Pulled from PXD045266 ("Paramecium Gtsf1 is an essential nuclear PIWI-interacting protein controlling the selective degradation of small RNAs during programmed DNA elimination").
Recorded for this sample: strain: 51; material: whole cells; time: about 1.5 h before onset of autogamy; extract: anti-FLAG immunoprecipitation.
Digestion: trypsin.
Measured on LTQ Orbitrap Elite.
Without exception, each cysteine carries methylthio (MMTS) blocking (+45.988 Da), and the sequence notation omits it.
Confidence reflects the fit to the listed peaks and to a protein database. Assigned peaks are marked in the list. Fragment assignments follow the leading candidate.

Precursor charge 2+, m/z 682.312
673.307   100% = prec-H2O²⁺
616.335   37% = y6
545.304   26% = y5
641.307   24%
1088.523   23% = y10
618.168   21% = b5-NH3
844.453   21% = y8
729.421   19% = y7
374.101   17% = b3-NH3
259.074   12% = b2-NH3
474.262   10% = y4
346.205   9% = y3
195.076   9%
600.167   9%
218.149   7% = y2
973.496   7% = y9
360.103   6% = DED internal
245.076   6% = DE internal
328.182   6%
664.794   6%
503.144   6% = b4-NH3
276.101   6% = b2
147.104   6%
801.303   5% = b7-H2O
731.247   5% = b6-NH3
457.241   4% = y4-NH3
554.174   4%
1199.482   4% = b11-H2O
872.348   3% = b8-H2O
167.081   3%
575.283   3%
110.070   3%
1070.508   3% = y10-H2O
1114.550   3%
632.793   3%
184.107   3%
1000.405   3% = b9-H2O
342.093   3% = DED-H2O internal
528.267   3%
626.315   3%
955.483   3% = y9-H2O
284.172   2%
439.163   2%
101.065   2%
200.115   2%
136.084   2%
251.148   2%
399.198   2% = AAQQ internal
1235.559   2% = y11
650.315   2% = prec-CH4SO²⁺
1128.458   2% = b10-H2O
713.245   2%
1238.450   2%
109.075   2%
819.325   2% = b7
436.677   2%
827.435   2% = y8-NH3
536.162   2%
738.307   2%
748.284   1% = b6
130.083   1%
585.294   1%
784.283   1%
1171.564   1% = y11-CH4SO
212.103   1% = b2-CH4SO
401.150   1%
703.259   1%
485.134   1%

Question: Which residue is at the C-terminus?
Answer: It is lysine (K).

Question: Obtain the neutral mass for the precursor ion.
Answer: 1362.609 Da, found by subtracting 1.00728 from the m/z and multiplying the difference by 2.

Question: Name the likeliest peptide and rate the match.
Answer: QM[Oxidation]DEDLAAQQAK (confidence 99%)

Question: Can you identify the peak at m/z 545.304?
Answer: That's y5 at m/z 545.304, in other words the last 5 residues (AQQAK), charge 1+.

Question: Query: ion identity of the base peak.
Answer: m/z 673.307 corresponds to prec-H2O²⁺, i.e. the whole peptide after loss of water.

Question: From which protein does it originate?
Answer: 60S ribosomal protein L8 (POCTA_138.1.T0790208, A0A8S1W268, Paramecium octaurelia), residues 255 to 266; the same sequence is also encoded elsewhere (other genes: 6).

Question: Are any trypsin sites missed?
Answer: None.